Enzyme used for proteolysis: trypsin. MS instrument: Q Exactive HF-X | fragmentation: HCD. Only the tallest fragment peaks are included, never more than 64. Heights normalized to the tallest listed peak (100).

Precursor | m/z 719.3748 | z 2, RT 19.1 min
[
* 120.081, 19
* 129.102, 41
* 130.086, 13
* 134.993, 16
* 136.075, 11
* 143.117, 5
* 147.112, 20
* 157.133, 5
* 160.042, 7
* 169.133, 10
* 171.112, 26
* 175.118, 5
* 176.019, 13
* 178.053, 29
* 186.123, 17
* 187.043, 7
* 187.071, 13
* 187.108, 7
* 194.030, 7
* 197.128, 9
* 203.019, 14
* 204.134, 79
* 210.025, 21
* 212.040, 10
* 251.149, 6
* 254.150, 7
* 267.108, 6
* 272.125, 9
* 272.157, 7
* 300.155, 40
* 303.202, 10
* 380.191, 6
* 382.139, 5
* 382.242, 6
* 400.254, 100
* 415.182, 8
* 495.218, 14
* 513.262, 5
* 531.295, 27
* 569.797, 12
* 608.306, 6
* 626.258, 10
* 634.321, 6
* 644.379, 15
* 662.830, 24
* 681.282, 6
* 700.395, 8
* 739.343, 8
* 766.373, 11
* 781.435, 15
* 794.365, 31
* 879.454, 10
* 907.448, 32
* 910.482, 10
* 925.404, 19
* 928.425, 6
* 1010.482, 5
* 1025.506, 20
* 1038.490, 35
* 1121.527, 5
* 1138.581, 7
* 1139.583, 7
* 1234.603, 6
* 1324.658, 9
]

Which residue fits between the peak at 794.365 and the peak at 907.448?
It works out to 113.083, which fits leucine or isoleucine (L/I) (residue mass 113.084).

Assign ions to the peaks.
y1-18 129.102, y1-17 130.086, a2 143.117, y1 147.112, int. PV-28 169.133, b2 171.112, y2-18 186.123, int. GE 187.071, y2-17 187.108, int. PV 197.128, y2 204.134, int. HL 251.149, int. PVG 254.150, int. EH 267.108, a3 272.157, b3 300.155, y3 303.202, int. EHL 380.191, y4-18 382.242, y4 400.254, int. GELD 415.182, int. LDEH 495.218, y9^2 513.262, y5 531.295, y10^2 569.797, y11^2 634.321, y6 644.379, y12^2 662.830, a7 766.373, y7 781.435, b7 794.365, a8 879.454, b8 907.448, y8 910.482, y9 1025.506, b9 1038.490, y10 1138.581, y10 isotope 1139.583, b11 1234.603, y12 1324.658

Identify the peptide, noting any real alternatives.
IGELDEHLMPVGK
Confidence in the match: 99%
Other contenders: -